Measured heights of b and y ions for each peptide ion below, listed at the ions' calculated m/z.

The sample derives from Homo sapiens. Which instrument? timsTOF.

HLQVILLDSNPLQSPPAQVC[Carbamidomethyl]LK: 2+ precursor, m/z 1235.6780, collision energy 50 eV
519.296 73 y4
591.361 66 b5
647.354 42 y5
817.529 61 b7
912.497 27 y8
932.556 100 b8
1133.631 46 b10
1337.725 37 y12

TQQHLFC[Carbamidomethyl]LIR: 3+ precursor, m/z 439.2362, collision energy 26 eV
248.119 16 b4 2+
288.203 38 y2
358.172 24 b3
401.287 50 y3
479.768 31 y7 2+
495.231 23 b4
561.318 53 y4
571.295 38 b9 2+
607.827 38 y9 2+
608.315 40 b5
708.386 100 y5
821.470 47 y6
915.414 30 b7
958.529 33 y7
1086.588 30 y8

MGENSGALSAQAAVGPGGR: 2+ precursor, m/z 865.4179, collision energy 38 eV
386.215 50 y4
432.155 28 b4
443.236 56 y5
542.305 94 y6
647.245 38 b7
684.379 100 y8
760.329 26 b8
812.437 54 y9
883.474 51 y10
970.506 45 y11
1046.457 28 b11
1083.591 26 y12
1117.494 28 b12
1211.649 20 y14

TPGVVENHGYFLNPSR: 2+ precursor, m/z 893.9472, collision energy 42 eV
359.204 53 y3
454.266 100 b5
473.247 66 y4
583.309 88 b6
697.352 20 b7
733.399 96 y6
834.410 23 b8
891.432 68 b9
896.462 59 y7
953.484 55 y8
1204.586 29 y10
1333.628 28 y11

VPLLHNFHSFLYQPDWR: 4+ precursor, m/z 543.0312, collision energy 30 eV
197.128 100 b2
310.213 57 b3
361.198 81 y2
423.297 34 b4
476.225 48 y3
479.767 48 b8 2+
523.283 65 b9 2+
560.355 16 b5
573.278 74 y4
596.817 77 b10 2+
653.359 58 b11 2+
674.398 16 b6
701.337 49 y5
734.890 63 b12 2+
748.359 25 y11 2+
821.467 41 b7
864.400 25 y6
986.995 36 y15 2+
1045.558 26 b9

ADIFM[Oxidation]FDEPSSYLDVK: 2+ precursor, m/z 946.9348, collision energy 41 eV
246.181 49 y2
300.155 49 b3
361.208 72 y3
447.224 35 b4
474.292 100 y4
594.259 41 b5
637.356 41 y5
724.388 29 y6
741.328 39 b6
811.420 32 y7
856.355 85 b7
908.472 46 y8
985.397 61 b8
1037.515 69 y9
1082.450 23 b9
1152.542 36 y10
1256.514 35 b11
1299.610 31 y11
1446.646 29 y12
1532.661 44 b13

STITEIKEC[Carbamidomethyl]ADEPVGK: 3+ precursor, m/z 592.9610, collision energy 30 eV
400.255 43 y4
529.298 80 y5
532.261 19 b5
566.769 81 y10 2+
567.279 100 b10 2+
623.311 56 y11 2+
644.325 50 y6
645.345 18 b6
687.832 60 y12 2+
689.314 40 b12 2+
715.362 20 y7
738.356 66 y13 2+
787.374 41 b14 2+
794.898 43 y14 2+
845.422 61 y15 2+
875.393 21 y8
1004.435 19 y9
1132.530 38 y10

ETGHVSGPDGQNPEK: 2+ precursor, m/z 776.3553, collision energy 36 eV
373.208 46 y3
425.178 53 b4
487.251 48 y4
524.246 100 b5
611.278 23 b6
668.300 31 b7
672.331 27 y6
787.358 34 y7
880.380 31 b9
884.411 52 y8
937.401 21 b10
941.432 20 y9
1028.464 28 y10
1065.460 20 b11
1127.533 27 y11
1179.503 17 b12
1321.613 19 y13

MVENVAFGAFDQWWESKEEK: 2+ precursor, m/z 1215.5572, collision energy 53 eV
405.198 64 y3
474.202 60 b4
533.293 31 y4
620.325 100 y5
644.307 49 b6
749.368 19 y6
791.376 53 b7
935.447 39 y7
1066.503 35 b10
1121.526 78 y8
1181.530 37 b11
1249.585 82 y9
1364.612 36 y10

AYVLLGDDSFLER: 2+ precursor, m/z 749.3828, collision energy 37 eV
235.108 15 b2
334.176 40 b3
417.246 10 y3
447.260 37 b4
560.344 28 b5
564.314 9 y4
617.366 4 b6
651.346 9 y5
732.393 12 b7
766.373 6 y6
847.420 9 b8
881.400 23 y7
934.452 5 b9
938.421 100 y8
1051.505 25 y9
1081.520 8 b10
1164.589 17 y10
1263.658 10 y11